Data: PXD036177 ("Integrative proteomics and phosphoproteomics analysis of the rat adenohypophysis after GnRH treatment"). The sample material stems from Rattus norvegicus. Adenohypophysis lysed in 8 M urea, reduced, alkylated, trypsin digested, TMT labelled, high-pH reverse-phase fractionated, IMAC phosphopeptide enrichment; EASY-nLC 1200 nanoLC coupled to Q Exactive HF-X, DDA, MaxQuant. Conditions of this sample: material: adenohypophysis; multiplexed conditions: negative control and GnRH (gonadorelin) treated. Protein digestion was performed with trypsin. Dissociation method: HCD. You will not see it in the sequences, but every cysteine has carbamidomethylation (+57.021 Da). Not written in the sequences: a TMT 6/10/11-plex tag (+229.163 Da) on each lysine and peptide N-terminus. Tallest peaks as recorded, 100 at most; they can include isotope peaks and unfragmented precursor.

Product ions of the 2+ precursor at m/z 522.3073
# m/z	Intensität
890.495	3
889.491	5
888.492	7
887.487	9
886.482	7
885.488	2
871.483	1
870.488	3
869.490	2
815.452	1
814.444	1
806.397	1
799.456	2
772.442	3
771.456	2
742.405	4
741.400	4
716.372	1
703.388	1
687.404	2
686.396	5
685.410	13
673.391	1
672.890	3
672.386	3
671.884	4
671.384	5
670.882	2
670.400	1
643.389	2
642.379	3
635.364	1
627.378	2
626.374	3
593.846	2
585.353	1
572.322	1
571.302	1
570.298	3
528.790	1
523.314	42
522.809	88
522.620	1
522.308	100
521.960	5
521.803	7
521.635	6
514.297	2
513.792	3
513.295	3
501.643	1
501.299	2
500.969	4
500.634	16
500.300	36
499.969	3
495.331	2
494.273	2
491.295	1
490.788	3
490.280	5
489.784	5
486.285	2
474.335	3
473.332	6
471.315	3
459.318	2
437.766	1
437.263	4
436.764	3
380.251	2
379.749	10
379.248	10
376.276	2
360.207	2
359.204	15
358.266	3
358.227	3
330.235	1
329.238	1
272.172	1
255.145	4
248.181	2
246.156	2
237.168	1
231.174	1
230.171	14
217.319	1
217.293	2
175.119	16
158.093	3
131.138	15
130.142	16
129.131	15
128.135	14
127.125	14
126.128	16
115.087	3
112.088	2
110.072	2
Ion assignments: 175.119 = y1 +R, 272.172 = y2 +P, 359.204 = y3 +S, 686.396 = y6 +IVD, 358.227 = b1 +Q, 471.315 = b2 +I, 685.410 = b4 +VD, 772.442 = b5 +S, 869.490 = b6 +P, 158.093 = y1-NH3, 255.145 = y2-NH3, 330.235 = a1, 513.295 = precursor-H2O++, 513.792 = precursor-NH3++, 522.308 = precursor++, 112.088 = Imm-R-NH3, 230.171 = cleaved tag, 126.128 = reporter, 127.125 = reporter, 128.135 = reporter, 129.131 = reporter, 130.142 = reporter, 131.138 = reporter, 231.174 = cleaved tag isotope, 360.207 = y3 isotope, 514.297 = precursor-NH3++ isotope, 522.809 = precursor++ isotope, 523.314 = precursor++ 2nd isotope, 687.404 = y6 isotope
ID: QIVDSPR (0.99)
Elemental formula: C42[13C]4H79N12[15N]O14
Measured neutral mass: 1042.600 Da
Stretches of unproven order: V3-D4